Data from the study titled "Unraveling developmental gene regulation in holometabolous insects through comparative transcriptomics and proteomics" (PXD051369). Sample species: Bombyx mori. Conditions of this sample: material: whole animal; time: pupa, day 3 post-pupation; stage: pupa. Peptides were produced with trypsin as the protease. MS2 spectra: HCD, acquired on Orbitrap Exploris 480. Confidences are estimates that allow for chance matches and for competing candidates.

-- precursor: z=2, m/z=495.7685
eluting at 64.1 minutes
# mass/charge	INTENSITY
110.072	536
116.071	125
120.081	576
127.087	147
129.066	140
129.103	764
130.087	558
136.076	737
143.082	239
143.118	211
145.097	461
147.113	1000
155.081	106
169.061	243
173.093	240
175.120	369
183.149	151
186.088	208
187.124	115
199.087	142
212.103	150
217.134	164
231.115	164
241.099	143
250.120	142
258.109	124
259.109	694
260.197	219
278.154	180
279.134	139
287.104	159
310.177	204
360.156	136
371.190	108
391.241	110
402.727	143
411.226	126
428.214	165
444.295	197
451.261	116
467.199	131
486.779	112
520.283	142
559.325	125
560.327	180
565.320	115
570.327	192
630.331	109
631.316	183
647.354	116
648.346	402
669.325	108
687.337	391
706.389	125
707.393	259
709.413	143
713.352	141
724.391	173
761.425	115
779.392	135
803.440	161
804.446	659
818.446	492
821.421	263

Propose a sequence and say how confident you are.
ATGIQELMK
Reliability: almost certain
Lower-ranked matches: -

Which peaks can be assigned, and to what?
147.11 y(1)+, 129.10 y(1)-H2O+, 130.09 y(1)-NH3+, 818.45 y(7)+, 145.10 a(2)+, 648.35 y(5)+, 173.09 b(2)+, 631.32 y(5)-NH3+, 278.15 y(2)+, 428.21 internal-GIQE, 212.10 b(3)-H2O+, 520.28 y(4)+, 761.43 y(6)+, 391.24 y(3)+, 630.33 y(5)-H2O+, 155.08 b(2)-H2O+